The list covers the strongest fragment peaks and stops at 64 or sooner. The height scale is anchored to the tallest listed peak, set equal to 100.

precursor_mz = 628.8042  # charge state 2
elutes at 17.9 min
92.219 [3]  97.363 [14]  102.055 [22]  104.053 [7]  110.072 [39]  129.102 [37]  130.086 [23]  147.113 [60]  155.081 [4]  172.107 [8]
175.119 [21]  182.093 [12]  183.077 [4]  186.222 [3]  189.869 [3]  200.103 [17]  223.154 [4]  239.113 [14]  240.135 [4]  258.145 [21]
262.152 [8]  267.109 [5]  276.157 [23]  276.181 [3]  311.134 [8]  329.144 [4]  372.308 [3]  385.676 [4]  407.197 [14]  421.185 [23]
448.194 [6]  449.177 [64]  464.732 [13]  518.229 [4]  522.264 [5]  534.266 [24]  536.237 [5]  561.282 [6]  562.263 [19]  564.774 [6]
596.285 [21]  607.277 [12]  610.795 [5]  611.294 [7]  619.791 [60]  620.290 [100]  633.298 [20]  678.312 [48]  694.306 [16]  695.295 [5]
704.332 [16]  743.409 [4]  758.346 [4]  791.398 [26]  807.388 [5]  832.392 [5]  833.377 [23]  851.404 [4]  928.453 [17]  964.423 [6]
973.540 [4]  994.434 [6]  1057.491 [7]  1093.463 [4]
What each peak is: 147.113 -> y1; 276.157 -> y2; 407.197 -> y3; 536.237 -> y4; 607.277 -> y5; 678.312 -> y6; 791.398 -> y7; 928.453 -> y8; 464.732 -> y8++; 1057.491 -> y9; 564.774 -> y10++; 200.103 -> b2; 329.144 -> b3; 129.102 -> y1-H2O; 130.086 -> y1-NH3; 258.145 -> y2-H2O; 518.229 -> y4-H2O; 182.093 -> b2-H2O; 183.077 -> b2-NH3; 311.134 -> b3-H2O; 448.194 -> b4-H2O; 449.177 -> b4-NH3; 561.282 -> b5-H2O; 562.263 -> b5-NH3; 633.298 -> b6-NH3; 704.332 -> b7-NH3; 832.392 -> b8-H2O; 833.377 -> b8-NH3; 964.423 -> b9-NH3; 1093.463 -> b10-NH3; 172.107 -> a2; 619.791 -> p-H2O++; 620.290 -> p-NH3++; 239.113 -> int EH-CO; 267.109 -> int EH; 102.055 -> imm E; 104.053 -> imm M; 110.072 -> imm H
Sequences that fit:
#1 QAEHIAAEMEK, 0.90
Mods: none
Molecular formula: C52H85N15O19S
Cleavages seen: 10 of 10
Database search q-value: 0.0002
Protein: Glucose-methanol-choline oxidoreductase (Pden_4710, A1BB77)
Protein positions: 513-523
Neutral mass: 1255.594 Da
Residues whose order the peaks leave open: none

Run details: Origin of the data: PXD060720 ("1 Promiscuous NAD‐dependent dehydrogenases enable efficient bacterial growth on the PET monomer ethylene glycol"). The sample was prepared from Paracoccus denitrificans SD1. Experimental condition: material: cells. Digestion of the proteins employed trypsin. Mass spectrometer: Orbitrap Exploris 480. Fragmentation method: HCD.